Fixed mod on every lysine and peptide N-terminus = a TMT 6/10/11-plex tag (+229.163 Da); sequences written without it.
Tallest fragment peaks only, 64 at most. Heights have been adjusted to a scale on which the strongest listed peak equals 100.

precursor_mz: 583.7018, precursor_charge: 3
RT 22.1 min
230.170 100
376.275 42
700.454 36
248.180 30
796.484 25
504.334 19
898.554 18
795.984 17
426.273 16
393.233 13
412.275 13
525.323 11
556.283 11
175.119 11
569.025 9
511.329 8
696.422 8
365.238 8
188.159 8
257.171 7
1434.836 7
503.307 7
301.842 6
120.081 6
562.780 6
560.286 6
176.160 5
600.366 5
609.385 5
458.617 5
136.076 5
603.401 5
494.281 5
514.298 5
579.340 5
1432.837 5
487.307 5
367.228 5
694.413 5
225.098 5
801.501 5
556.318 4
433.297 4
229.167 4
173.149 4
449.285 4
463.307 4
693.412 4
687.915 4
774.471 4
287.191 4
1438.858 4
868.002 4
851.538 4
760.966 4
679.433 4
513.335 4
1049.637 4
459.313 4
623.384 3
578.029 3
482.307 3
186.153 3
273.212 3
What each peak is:
m/z 230.170: tag ion
m/z 376.275: y1
m/z 700.454: y4
m/z 504.334: y2
m/z 898.554: y6
m/z 426.273: b3^2
m/z 393.233: b1
m/z 525.323: b5^2
m/z 365.238: a1
m/z 136.076: Y immonium
m/z 603.401: y3
m/z 494.281: b2
m/z 487.307: y2-17
m/z 801.501: y5
m/z 851.538: b3
m/z 1049.637: b5
m/z 623.384: b7^2
m/z 578.029: precursor-17^3
Interpretation: YTKPTPVQK
Confidence: confident
Modified residues: only the fixed ones
Molecular formula: C73[13C]12H140N15[15N]3O20
Monoisotopic mass: 1748.0805 Da
Mass error: +1.8 ppm
Cleavages seen: 8 of 8
Neutral mass: 1748.084 Da
Residues whose order the peaks leave open: none

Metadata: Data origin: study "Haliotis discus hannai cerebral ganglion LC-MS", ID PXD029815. Source organism: Haliotis discus hannai. Conditions of this sample: run type: fraction series; material: cerebral ganglion; time of day: 00:00 (group D) and 12:00 (group L) mixed in TMT set. Digestion was done with trypsin. The peptide ions were fragmented by HCD; the mass spectrometer was LTQ FT.